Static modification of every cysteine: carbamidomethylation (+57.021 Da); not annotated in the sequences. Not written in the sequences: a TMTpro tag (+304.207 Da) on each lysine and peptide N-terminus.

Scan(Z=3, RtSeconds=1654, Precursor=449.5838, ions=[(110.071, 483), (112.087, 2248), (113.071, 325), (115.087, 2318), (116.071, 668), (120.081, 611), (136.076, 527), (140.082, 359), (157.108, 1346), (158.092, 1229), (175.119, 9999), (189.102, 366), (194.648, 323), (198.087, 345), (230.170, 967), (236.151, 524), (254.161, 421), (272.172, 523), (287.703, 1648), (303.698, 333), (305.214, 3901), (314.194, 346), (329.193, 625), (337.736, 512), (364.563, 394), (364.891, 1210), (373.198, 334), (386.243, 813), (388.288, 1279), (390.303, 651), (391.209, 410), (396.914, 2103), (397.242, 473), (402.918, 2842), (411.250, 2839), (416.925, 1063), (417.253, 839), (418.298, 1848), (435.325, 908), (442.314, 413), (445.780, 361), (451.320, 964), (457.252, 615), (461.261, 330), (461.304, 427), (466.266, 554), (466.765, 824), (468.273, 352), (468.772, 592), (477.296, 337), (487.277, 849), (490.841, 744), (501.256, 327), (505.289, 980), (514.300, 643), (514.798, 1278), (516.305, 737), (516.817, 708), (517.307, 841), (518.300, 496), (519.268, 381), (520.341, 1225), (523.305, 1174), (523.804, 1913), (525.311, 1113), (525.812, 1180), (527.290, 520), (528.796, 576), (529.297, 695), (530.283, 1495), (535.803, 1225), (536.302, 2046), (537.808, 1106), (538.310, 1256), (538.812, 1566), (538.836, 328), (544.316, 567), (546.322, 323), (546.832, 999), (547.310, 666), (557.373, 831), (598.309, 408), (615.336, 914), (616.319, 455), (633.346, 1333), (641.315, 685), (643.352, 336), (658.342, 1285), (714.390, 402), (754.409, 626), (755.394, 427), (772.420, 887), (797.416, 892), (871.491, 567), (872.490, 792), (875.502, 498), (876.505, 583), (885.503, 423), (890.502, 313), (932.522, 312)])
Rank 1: LRQS[+79.9663]FRR (high)
Molecular formula: C49[13C]7H97N18[15N]2O16P
Calculated monoisotopic mass: 1345.7305 Da
Precursor error: -0.7 ppm
Explained intensity: 29%
Bond coverage: 3 of 6
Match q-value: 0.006
Precursor neutral mass: 1345.730 Da
Fragment matches:
mz,ion
112.09,immonium R-NH3
120.08,immonium F
157.11,y1-H2O
158.09,y1-NH3
175.12,y1
287.70,b2++
305.21,tag ion
314.19,y2-NH3
386.24,b4-H3PO4++
390.30,a1
416.93,p-H3PO4+++
418.30,b1
461.26,y3-NH3
547.31,y4-H3PO4
557.37,b2-NH3

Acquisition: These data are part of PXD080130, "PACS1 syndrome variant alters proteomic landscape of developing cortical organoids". Taxonomy: Homo sapiens. Proteins were proteolysed with trypsin. The instrument was Orbitrap Fusion Lumos, and the fragmentation method was HCD.